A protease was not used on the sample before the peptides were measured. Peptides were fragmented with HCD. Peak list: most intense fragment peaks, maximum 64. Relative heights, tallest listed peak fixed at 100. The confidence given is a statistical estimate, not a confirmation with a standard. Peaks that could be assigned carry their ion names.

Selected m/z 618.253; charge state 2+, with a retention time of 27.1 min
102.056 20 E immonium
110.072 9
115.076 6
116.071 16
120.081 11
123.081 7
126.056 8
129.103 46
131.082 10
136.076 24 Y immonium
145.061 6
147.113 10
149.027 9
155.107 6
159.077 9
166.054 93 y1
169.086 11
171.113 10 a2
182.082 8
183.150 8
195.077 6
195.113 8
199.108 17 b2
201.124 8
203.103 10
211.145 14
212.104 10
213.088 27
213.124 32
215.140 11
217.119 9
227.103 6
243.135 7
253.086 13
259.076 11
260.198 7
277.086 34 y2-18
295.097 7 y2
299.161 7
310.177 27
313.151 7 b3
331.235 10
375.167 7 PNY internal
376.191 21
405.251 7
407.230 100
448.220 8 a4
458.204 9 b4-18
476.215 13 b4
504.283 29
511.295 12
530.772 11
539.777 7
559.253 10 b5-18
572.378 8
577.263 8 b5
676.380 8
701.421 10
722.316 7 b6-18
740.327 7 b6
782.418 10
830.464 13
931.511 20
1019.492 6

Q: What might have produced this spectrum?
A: TPNYTYSNEM(ox) (99%)

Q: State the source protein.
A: Secretory carrier-associated membrane protein 5 (Scamp5, Q9JKD3), residues 226 to 235.

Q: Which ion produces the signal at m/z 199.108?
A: m/z 199.108 corresponds to b2, i.e. the first 2 residues (TP), charge 1+.